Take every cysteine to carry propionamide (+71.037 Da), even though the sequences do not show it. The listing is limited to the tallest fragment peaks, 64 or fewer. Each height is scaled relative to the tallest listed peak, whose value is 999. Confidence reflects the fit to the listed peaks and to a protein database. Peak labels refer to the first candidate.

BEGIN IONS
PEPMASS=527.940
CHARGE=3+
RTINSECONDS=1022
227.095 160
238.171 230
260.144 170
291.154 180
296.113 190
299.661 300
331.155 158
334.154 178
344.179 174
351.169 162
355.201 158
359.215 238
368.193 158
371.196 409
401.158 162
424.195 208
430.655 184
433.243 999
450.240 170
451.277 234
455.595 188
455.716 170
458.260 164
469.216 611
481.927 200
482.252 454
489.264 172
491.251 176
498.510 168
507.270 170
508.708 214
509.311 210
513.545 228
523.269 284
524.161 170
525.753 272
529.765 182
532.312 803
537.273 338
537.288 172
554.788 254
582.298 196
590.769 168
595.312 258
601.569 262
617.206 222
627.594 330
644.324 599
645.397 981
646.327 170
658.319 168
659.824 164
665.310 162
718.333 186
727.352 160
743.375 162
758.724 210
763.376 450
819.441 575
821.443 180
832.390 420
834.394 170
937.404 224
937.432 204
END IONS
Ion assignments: 238.17 -> a2; 433.24 -> y4; 450.24 -> b4; 469.22 -> b8^2; 523.27 -> y9^2; 525.75 -> b9^2; 532.31 -> y5; 537.27 -> b5; 645.40 -> y6; 727.35 -> y13^2; 763.38 -> b7; 819.44 -> y7; 937.43 -> b8
Proposed peptide: KHPSSPECLVSAQK - high, 99%
Modifications: only the fixed ones; Formula: C67H112N20O22S; Monoisotopic mass: 1580.7981 Da; Share of listed intensity explained: 36%; Cleavages seen: 7 of 13; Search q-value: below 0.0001; Protein match: Nuclear mitotic apparatus protein 1 (NUMA1, Q14980); Organism: Homo sapiens; Precursor neutral mass: 1580.798 Da; Order not shown by the fragments: H2-S4, P6-E7, S11-K14

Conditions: This one is from Homo sapiens. The sample: material: cerebral cortex; clinical group: chronic traumatic encephalopathy; extract: sarkosyl-insoluble fraction. Protein digestion was performed with trypsin. Data acquired on timsTOF Pro.